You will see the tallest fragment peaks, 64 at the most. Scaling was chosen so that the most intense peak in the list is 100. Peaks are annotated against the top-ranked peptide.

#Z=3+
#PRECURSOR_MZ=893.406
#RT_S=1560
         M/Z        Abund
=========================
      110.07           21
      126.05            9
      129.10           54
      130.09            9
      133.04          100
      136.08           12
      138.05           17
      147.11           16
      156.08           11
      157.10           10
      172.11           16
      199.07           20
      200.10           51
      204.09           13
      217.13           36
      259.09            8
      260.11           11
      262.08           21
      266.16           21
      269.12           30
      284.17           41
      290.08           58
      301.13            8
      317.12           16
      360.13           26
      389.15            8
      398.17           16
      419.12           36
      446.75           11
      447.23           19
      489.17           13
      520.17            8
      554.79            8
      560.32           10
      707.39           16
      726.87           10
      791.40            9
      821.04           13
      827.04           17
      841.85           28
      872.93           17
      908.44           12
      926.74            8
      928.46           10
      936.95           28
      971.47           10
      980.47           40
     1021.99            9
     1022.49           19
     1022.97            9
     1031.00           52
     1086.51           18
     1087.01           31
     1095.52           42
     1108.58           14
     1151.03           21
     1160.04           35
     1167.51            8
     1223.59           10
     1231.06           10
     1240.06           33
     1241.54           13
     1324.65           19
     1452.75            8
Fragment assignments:
  110.07 Imm-H
  129.10 y1-H2O
  130.09 y1-NH3
  133.04 Imm-C(cam)
  136.08 Imm-Y
  147.11 y1
  172.11 a2
  200.10 b2
  259.09 int EE
  260.11 int VC(cam)
  262.08 int C(cam)E-CO
  266.16 y2-H2O
  284.17 y2
  290.08 int C(cam)E
  301.13 int YH
  360.13 b3
  389.15 int VC(cam)E
  419.12 int C(cam)EE
  446.75 y7++
  447.23 y3
  489.17 b4
  520.17 int C(cam)EET
  554.79 y9++
  560.32 y4
  707.39 y5
  726.87 y12++
  791.40 y13++
  827.04 y21+++
  872.93 y14++
  908.44 y15++
  936.95 y16++
  971.47 y17-H2O++
  980.47 y17++
  1021.99 y18-H2O++
  1022.49 y18-NH3++
  1031.00 y18++
  1086.51 y19-H2O++
  1087.01 y19-NH3++
  1095.52 y19++
  1108.58 y9
  1151.03 y20-H2O++
  1160.04 y20++
  1223.59 y10
  1231.06 y21-H2O++
  1240.06 y21++
  1324.65 y11
  1452.75 y12
Likeliest peptide: (carb)-GVC(cam)EETSGAYEKTDTDGKFLYHK
Est. probability: 99%
Formula: C115H172N30O42S
Explained intensity: 80%
Protein match: Protein AMBP (AMBP, P02760)
Position in protein: 89-111
Taxon: Homo sapiens
Observed mass: 2677.196 Da

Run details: The specimen is from Homo sapiens. Conditions of this sample: material: urine; clinical group: healthy; extract: protein fraction (ultrafiltration retentate, digested); fraction: fraction 7-9; method: LC-MS/MS, Q Exactive. The method of fragmentation was HCD.